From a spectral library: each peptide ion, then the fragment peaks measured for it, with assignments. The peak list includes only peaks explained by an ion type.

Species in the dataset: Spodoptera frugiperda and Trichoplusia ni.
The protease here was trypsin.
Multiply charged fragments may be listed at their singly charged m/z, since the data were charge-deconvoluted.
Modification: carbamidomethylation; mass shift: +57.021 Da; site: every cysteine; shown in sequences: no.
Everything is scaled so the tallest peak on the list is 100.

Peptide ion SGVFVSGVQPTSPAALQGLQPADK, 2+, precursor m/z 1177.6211
120.081	32	imm. F
129.102	10	y1-H2O
147.113	8	y1
199.108	14	int PT
219.149	15	int VF-CO
226.119	11	b3-H2O
240.134	8	int PAA
244.129	76	b3
247.144	12	int VF
262.140	17	y2
284.124	13	int PAD
334.176	10	int FVS
343.196	14	int VSGV
363.203	17	a4
372.187	10	int SGVQ
373.187	19	b4-H2O
391.198	54	b4
412.220	8	y4-H2O
430.230	100	y4
462.272	21	a5
472.259	10	b5-H2O
481.279	10	int PAALQ
490.267	31	b5
540.273	8	y5-H2O
541.261	23	y5-NH3
558.285	13	y5
577.299	8	b6
606.326	10	a7
616.311	25	b7-H2O
634.319	22	b7
705.393	8	a8
715.376	11	b8-H2O
728.393	34	y7
733.387	16	b8
839.427	15	y8-NH3
856.450	13	y8
969.536	17	y9
1040.574	12	y10
1208.664	42	y12
1295.699	15	y13
1493.796	81	y15
1604.831	26	y16-NH3
1864.984	8	y19
Conf.: 99%

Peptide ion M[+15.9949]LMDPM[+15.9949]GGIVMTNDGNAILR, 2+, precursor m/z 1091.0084
175.119	46	y1
197.129	31	b2-CH4SO
233.132	94	a2
245.096	46	int PM[+15.9949]
261.126	95	b2
288.203	23	y2
302.116	10	int PM[+15.9949]G
328.171	12	b3-CH4SO
359.138	19	int PM[+15.9949]GG
392.167	42	b3
401.286	12	y3
443.196	17	b4-CH4SO
472.222	30	int PM[+15.9949]GGI
472.325	9	y4
507.193	26	b4
571.291	16	int PM[+15.9949]GGIV
643.389	100	y6
758.414	17	y7
872.458	27	y8
973.506	61	y9
1104.546	98	y10
1203.615	93	y11
1316.699	19	y12
1430.741	58	y14
1513.777	9	y15-CH4SO
1610.831	90	y16-CH4SO
1674.828	51	y16
1725.857	10	y17-CH4SO
Conf.: 98%

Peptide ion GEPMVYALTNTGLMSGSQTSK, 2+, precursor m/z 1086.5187
129.102	20	y1-H2O
130.086	7	y1-NH3
136.076	16	imm. Y
147.113	19	y1
187.071	12	b2
201.106	35	int PM-CO
216.098	8	int TN
227.103	5	int EP
229.100	100	int PM
234.144	10	y2
235.107	10	int YA
263.138	7	int VY
284.123	32	b3
328.168	82	int PMV
334.174	7	int VYA
335.192	17	y3
415.164	17	b4
463.247	15	y4
514.233	28	b5
550.282	12	y5
562.270	23	int PMVYA
607.305	29	y6
677.299	9	b6
694.335	48	y7
748.331	10	b7
825.375	41	y8
938.463	12	y9
995.482	33	y10
1096.525	28	y11
1193.547	7	y12-NH3
1210.569	26	y12
1293.597	7	y13-H2O
1311.617	55	y13
1406.699	9	y14-H2O
1424.704	25	y14
1477.733	6	y15-H2O
1495.740	27	y15
1640.798	9	y16-H2O
1658.809	15	y16
Conf.: 99%

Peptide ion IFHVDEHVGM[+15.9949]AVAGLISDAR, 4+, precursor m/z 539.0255
110.072	16	imm. H
120.081	6	imm. F
143.118	7	int AV-CO
158.092	5	y1-NH3
171.113	3	int AV
175.119	13	y1
205.064	3	int GM[+15.9949]
229.129	7	y2-NH3
233.165	9	a2
237.135	3	int HV
246.156	100	y2
261.160	4	b2
276.101	3	int GM[+15.9949]A
281.152	4	y5^2+
285.134	3	int FH
361.183	12	y3
398.219	19	b3
431.189	3	y4-NH3
448.215	61	y4
481.203	2	int HVDE
497.287	3	b4
561.299	37	y5
612.314	3	b5
674.382	3	y6
731.404	12	y7
802.440	15	y8
850.420	4	a7
878.415	16	b7
949.489	3	a8
977.484	8	b8
1034.505	33	b9
1117.542	8	b10-CH4SO
1181.540	70	b10
1188.577	9	b11-CH4SO
1224.584	14	a11
1252.576	72	b11
1323.649	24	a12
1351.644	12	b12
1415.704	3	b14-CH4SO
1422.681	8	b13
1479.701	11	b14
Conf.: 99%